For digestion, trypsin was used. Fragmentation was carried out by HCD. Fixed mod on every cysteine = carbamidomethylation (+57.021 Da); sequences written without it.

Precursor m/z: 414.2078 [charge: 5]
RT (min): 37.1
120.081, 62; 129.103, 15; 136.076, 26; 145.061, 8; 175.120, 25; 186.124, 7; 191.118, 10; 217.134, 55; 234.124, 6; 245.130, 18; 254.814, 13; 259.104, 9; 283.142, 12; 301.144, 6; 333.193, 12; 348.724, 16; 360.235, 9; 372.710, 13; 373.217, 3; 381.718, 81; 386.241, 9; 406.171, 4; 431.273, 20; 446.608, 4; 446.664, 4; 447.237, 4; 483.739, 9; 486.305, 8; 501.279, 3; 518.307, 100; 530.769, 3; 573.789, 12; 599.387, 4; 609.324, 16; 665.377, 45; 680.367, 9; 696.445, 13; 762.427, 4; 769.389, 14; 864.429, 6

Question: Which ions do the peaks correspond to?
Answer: y_1 +R (175.120); y_3 +GK (360.235); y_4 +A (431.273); y_5 +S (518.307); y_6 +F (665.377); y_6++ (333.193); y_7 +P (762.427); y_7++ (381.718); y_7+++ (254.814); y_8++ +M (447.237); b_2 +SG (145.061); b_3 +N (259.104); b_4 +F (406.171); b_8 (864.429); y_5-NH3 (501.279); y_7-H2O++ (372.710); int(GK) (186.124); int(PF-CO) (217.134); int(PF) (245.130); imm. F (120.081); imm. Y (136.076)

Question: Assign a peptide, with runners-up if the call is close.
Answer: {"SGNFKKSDYFMPFSAGKR": "99%"}